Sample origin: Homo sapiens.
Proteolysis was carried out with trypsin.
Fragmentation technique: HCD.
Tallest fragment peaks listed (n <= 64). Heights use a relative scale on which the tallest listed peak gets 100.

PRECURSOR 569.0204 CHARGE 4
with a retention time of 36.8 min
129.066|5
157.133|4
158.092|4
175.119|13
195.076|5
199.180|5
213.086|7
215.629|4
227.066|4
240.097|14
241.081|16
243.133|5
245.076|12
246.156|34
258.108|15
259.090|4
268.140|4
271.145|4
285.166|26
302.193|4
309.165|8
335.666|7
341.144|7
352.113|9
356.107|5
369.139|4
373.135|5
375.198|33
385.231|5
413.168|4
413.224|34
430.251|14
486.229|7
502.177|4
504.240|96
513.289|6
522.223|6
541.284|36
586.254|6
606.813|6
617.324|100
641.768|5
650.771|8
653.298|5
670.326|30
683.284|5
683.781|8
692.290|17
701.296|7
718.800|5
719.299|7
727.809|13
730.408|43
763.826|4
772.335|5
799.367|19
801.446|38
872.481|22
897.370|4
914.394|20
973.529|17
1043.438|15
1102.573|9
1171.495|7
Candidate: RQQQEEDEQETAALLEEAR, firm, 99%
Modifications: none
Calculated mass: 2272.0567 Da
Precursor error: -1.9 ppm
Intensity explained: 89%
Taxon: Homo sapiens
Order not shown by the fragments: R1-Q2
Ions assigned: y1-NH3 (158.092) | y1 (175.119) | internal-ED-H2O (227.066) | internal-QE-H2O (240.097) | internal-EE-H2O (241.081) | internal-LE (243.133) | internal-ED (245.076) | y2 (246.156) | internal-QE (258.108) | internal-EE (259.090) | b2-NH3 (268.140) | b4 2+ (271.145) | b2 (285.166) | y5 2+ (309.165) | b5 2+ (335.666) | internal-DEQ (373.135) | y3 (375.198) | a3 (385.231) | b3 (413.224) | y4-H2O (486.229) | internal-QEED (502.177) | y4 (504.240) | a4 (513.289) | b8 2+ (522.223) | b4 (541.284) | b9 2+ (586.254) | y11-H2O 2+ (606.813) | y5 (617.324) | b10-H2O 2+ (641.768) | b10 2+ (650.771) | b5-NH3 (653.298) | b5 (670.326) | b11-H2O 2+ (692.290) | b11 2+ (701.296) | b12-H2O 2+ (727.809) | y6 (730.408) | b13-NH3 2+ (763.826) | b13 2+ (772.335) | b6 (799.367) | y7 (801.446) | y8 (872.481) | b7-NH3 (897.370) | b7 (914.394) | y9 (973.529) | b8 (1043.438) | y10 (1102.573) | b9 (1171.495)